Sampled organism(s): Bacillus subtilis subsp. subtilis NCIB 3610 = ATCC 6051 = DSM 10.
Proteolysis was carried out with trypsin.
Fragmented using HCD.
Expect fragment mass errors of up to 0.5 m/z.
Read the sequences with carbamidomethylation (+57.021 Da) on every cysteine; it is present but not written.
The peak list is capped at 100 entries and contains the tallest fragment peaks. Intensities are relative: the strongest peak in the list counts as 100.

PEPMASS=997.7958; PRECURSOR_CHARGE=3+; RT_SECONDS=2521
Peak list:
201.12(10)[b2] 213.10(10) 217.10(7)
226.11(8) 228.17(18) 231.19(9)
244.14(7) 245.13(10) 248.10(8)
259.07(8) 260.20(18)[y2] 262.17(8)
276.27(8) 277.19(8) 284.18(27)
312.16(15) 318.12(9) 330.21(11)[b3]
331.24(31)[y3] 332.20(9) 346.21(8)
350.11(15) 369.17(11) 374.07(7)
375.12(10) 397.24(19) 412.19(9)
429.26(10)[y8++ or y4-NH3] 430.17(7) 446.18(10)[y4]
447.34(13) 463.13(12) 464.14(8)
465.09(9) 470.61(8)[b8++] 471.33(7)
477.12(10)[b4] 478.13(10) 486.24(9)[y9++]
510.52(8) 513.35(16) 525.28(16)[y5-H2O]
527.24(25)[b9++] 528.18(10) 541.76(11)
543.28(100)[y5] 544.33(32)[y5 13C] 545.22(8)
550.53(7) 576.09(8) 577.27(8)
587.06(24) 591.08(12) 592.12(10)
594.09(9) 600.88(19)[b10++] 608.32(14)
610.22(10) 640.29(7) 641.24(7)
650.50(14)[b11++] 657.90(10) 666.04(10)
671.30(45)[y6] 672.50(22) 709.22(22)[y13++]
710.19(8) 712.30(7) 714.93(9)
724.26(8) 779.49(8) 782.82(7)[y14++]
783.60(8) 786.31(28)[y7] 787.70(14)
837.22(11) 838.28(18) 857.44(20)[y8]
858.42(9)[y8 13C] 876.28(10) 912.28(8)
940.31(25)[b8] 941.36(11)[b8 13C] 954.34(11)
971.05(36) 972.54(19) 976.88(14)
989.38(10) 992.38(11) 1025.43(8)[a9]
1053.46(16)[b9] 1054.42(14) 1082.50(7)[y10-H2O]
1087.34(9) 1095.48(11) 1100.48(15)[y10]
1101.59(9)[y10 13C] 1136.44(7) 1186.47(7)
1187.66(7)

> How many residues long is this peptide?
Length: 26 residues.

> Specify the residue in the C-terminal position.
Lysine, written K.

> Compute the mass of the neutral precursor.
Neutral mass: 2990.366 Da; formula: (m/z − 1.00728) × 3.

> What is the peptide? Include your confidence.
LSEM(ox)NPDHIFVQFSDDENADKPDALK (0.99)

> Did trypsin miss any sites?
No missed cleavages.

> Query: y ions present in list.
y2, y3, y4, y5, y6, y7, y8, y9, y10, y13 and y14.

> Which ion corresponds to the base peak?
The m/z 543.28 peak is y5, meaning the last 5 residues (PDALK), charge 1+.

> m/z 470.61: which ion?
m/z 470.61, ion b8++, the first 8 residues (LSEMNPDH), charge 2+.